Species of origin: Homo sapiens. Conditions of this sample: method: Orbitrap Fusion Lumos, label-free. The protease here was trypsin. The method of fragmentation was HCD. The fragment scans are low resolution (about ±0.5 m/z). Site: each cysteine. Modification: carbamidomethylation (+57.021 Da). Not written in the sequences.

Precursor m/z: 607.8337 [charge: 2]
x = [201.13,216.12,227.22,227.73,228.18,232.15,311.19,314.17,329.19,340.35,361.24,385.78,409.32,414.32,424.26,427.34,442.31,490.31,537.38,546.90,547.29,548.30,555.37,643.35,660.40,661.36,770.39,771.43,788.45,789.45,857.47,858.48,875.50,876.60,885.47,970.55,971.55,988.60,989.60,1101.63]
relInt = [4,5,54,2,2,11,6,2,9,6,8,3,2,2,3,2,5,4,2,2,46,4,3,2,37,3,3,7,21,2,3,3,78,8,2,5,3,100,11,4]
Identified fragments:
988.60	y(8)
875.50	y(7)
227.22	b(2)
788.45	y(6)
989.60	y(8) 13C
876.60	y(7) 13C
771.43	y(6)-NH3
340.35	b(3)
970.55	y(8)-H2O
1101.63	y(9)
857.47	y(7)-H2O
770.39	y(6)-H2O
789.45	y(6) 13C
Putative peptide: LIISM[Oxidation]TLHDR
Confidence: 95%
Next best: nothing close
Modified residues: oxidation on M5 | Chemical formula: C52H91N15O16S | Organism: Homo sapiens | Stretches of unproven order: M5-R10